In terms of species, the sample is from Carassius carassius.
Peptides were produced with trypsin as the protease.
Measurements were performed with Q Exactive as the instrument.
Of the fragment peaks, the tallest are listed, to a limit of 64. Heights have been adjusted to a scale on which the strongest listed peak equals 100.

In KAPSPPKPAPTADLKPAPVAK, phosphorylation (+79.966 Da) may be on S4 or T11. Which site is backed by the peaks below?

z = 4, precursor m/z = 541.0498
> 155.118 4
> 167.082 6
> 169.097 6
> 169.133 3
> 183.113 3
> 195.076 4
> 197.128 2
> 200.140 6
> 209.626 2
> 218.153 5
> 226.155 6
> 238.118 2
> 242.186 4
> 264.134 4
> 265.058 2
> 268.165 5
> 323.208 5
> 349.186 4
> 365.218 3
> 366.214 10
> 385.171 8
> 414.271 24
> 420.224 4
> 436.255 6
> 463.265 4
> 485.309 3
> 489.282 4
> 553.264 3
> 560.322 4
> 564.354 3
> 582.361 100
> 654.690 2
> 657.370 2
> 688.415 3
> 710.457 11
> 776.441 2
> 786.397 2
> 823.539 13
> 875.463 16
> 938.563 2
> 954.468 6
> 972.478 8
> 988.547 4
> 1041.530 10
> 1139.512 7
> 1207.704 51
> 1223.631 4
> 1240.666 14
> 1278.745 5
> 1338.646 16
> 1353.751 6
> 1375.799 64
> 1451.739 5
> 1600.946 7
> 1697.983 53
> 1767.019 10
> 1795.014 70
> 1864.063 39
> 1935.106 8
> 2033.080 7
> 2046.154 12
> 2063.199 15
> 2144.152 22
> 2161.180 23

When tested against y_12 at 1207.704, y_14 at 1375.799 and y_17 at 1697.983, the placement at S4 holds and the placement at T11 does not. site: S4 | peptide: KAPS(+79.97)PPKPAPTADLKPAPVAK.

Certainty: very strong
Peaks accounted for: 169.097 [AP internal]; 169.133 [PV-CO internal]; 183.113 [b_2-NH3]; 197.128 [PV internal]; 200.140 [b_2]; 218.153 [y_2]; 226.155 [PK internal]; 242.186 [LK internal]; 265.058 [PS(+79.97) internal]; 268.165 [APV internal]; 323.208 [PPK internal]; 365.218 [PAPV internal]; 366.214 [b_4-H3PO4]; 385.171 [PTAD internal]; 414.271 [y_4]; 436.255 [PAPVA internal]; 463.265 [b_5-H3PO4]; 485.309 [y_5]; 553.264 [PAPTAD internal]; 560.322 [b_6-H3PO4]; 582.361 [y_6]; 654.690 [y_19+++]; 688.415 [b_7-H3PO4]; 710.457 [y_7]; 786.397 [b_7]; 823.539 [y_8]; 938.563 [y_9]; 954.468 [b_9]; 1207.704 [y_12]; 1223.631 [b_12]; 1240.666 [b_13-H3PO4]; 1278.745 [y_13]; 1338.646 [b_13]; 1353.751 [b_14-H3PO4]; 1375.799 [y_14]; 1451.739 [b_14]; 1600.946 [y_16]; 1697.983 [y_17]; 1767.019 [y_18-H3PO4]; 1864.063 [y_19-H3PO4]; 1935.106 [y_20-H3PO4]; 2033.080 [y_20]; 2161.180 [parent]